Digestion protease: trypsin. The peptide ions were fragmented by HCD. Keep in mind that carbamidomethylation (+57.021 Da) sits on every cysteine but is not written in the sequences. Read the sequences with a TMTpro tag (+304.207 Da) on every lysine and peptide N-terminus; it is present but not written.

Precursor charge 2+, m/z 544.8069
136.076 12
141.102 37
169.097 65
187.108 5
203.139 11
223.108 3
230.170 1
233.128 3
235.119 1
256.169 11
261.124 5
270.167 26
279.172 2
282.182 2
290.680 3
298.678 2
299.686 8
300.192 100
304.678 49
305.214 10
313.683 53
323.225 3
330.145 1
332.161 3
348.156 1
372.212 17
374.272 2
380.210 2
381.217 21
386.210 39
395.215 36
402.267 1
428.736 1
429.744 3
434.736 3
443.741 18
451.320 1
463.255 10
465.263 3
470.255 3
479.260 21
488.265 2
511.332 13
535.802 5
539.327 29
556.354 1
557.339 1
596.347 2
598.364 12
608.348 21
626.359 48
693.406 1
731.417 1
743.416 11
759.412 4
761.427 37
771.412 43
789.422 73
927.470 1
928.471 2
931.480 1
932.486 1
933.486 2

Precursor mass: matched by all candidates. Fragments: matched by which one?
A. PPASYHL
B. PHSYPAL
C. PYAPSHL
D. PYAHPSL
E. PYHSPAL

Which one? B, PHSYPAL.

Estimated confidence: 99%
What each peak is: 136.076 immonium Y, 141.102 PA-CO internal, 169.097 PA internal, 203.139 y2, 233.128 YP-CO internal, 261.124 YP internal, 282.182 y3-H2O, 300.192 y3, 305.214 whole tag, 330.145 SYP-H2O internal, 332.161 YPA internal, 348.156 SYP internal, 374.272 a1, 386.210 b4-H2O 2+, 395.215 b4 2+, 402.267 b1, 434.736 b5-H2O 2+, 443.741 b5 2+, 463.255 y4, 470.255 b6-H2O 2+, 479.260 b6 2+, 511.332 a2, 535.802 precursor-H2O 2+, 539.327 b2, 598.364 a3, 608.348 b3-H2O, 626.359 b3, 761.427 a4, 771.412 b4-H2O, 789.422 b4